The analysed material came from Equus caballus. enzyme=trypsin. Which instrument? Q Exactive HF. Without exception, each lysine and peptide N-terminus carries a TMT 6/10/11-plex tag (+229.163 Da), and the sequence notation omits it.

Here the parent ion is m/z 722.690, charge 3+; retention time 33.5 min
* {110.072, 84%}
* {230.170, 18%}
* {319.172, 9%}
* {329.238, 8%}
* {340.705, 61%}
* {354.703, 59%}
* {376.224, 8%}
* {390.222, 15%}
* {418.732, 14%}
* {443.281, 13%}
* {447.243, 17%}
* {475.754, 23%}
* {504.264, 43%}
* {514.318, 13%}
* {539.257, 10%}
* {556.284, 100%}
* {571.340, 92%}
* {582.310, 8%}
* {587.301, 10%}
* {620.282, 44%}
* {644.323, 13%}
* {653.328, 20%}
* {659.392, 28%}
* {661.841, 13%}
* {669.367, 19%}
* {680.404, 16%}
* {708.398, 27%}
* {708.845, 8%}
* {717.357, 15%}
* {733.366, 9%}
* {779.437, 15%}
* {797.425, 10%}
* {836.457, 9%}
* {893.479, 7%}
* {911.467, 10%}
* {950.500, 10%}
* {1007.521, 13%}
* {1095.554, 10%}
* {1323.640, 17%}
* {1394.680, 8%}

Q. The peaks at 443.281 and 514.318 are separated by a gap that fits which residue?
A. The match is alanine (A): gap 71.037, residue mass 71.037.

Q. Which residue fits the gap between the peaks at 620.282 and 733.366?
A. Gap 113.084: leucine or isoleucine (L/I), residue mass 113.084.

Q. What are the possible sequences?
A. VNAGHAGGGGPSNQLPGM(+15.99)SGR [secure, 99%]

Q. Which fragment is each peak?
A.
y6-CH4SO	556.284
b4	571.340
H immonium	110.072
b5++	354.703
y6	620.282
b10++	504.264
b5	708.398
b9++	475.754
b13++	653.328
y7-CH4SO	669.367
cleaved tag	230.170
y15-CH4SO	1323.640
b8++	447.243
a5	680.404
b6++	390.222
b14++	717.357
b6	779.437
b7++	418.732
b3	514.318
b13-H2O++	644.323
b10	1007.521
b2	443.281
y9-CH4SO	911.467
b9	950.500
y11-CH4SO	1095.554
y8-CH4SO	797.425
b12-H2O++	587.301
y7	733.366
b7	836.457
y3	319.172
y16-CH4SO	1394.680
b14-NH3++	708.845
b1	329.238
b8	893.479